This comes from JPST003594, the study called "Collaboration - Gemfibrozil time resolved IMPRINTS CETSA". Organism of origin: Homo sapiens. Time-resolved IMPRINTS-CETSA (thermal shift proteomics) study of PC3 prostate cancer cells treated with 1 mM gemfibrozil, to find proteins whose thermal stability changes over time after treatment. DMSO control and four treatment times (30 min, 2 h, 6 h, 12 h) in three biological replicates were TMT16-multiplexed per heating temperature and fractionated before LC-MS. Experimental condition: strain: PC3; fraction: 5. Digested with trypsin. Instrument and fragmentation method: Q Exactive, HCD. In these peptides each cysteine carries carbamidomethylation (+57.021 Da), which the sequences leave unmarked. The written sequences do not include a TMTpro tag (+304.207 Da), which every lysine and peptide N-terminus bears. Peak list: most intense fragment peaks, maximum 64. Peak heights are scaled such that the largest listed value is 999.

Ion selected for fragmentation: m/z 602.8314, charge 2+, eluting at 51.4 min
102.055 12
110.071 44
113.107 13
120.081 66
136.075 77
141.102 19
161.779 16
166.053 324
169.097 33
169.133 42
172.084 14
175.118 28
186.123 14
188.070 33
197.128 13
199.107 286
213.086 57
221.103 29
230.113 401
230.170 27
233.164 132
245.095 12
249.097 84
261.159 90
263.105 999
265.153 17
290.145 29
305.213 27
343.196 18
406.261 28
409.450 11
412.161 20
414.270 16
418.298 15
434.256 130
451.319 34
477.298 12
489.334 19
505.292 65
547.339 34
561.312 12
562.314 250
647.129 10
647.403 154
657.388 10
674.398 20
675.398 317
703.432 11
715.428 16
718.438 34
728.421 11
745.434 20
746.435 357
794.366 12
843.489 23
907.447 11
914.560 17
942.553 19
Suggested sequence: EAGLAPVPM[Oxidation]
Reliability: 0.99
Mods: oxidation on M9; Formula: C47[13C]7H90N10[15N]2O16S; Monoisotopic mass: 1203.6494 Da; Precursor mass error: -1.0 ppm; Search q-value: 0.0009; Protein match: Uroporphyrinogen decarboxylase (UROD, P06132); Species: Homo sapiens; Precursor neutral mass: 1203.648 Da; Specificity: one end was not made by the enzyme; Residues whose order the peaks leave open: none
Fragment ions: 102.055 Imm-E, 141.102 AP-CO internal, 166.053 y1, 169.097 AP internal, 169.133 PV-CO internal, 197.128 PV internal, 199.107 y2-CH4SO, 245.095 y2-H2O, 263.105 y2, 305.213 cleaved tag, 406.261 a1, 434.256 b1, 477.298 a2, 505.292 b2, 562.314 b3, 647.403 a4, 657.388 b4-H2O, 675.398 b4, 718.438 a5, 728.421 b5-H2O, 746.435 b5, 843.489 b6, 914.560 a7, 942.553 b7